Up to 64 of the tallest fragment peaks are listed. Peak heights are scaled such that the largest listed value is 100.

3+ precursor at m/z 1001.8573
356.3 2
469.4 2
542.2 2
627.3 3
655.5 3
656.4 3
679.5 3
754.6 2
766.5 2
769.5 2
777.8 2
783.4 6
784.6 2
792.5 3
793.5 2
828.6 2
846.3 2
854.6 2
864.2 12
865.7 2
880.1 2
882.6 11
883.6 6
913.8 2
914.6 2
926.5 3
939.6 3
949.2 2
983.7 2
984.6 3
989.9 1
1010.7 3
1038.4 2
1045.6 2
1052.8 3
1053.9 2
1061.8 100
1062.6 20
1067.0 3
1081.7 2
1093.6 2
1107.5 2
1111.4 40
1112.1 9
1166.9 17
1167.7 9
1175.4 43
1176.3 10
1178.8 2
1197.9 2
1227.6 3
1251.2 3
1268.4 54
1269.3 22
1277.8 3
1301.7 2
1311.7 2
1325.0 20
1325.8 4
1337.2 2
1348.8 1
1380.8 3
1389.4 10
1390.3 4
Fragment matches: 679.5 -> y(6)+; 792.5 -> y(7)+; 939.6 -> y(8)+; 1010.7 -> y(9)+; 1081.7 -> y(10)+; 1311.7 -> y(12)+; 828.6 -> y(15)++; 864.2 -> y(16)++; 913.8 -> y(17)++; 1061.8 -> y(20)++; 1111.4 -> y(21)++; 1175.4 -> y(22)++; 1268.4 -> y(23)++; 1325.0 -> y(24)++; 1389.4 -> y(25)++; 469.4 -> b(4)+; 655.5 -> b(5)+; 783.4 -> b(6)+; 882.6 -> b(7)+; 1107.5 -> b(9)+; 1178.8 -> b(10)+; 1277.8 -> b(11)+; 1348.8 -> b(12)+; 766.5 -> b(6)-NH3+; 784.6 -> b(6)+ 13C; 883.6 -> b(7)+ 13C
Top candidate: LLELWQVPQAVATDKDDAAFLQFAASR
Reliability: 99%
Calculated mass: 3002.5502 Da | Precursor mass error: -0.0 ppm | Backbone bonds with an ion: 16 of 26 | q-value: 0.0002 | Order not fixed by the main ion series: P8-Q9, T13-K15, Q22-R27

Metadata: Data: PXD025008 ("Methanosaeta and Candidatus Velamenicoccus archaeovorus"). Sample conditions: run type: fraction series; organism: Methanosaeta and Candidatus Velamenicoccus archaeovorus (enrichment culture); material: cells; medium: methanogenic medium with limonene as carbon source; extract: 10 000 S pellet (10kS cells); fraction: gel slice 01. Cleavage enzyme: trypsin. Fragmentation by CID; spectra measured on LTQ Orbitrap Velos. Low-resolution MS/MS; allow 0.5 m/z on fragment masses.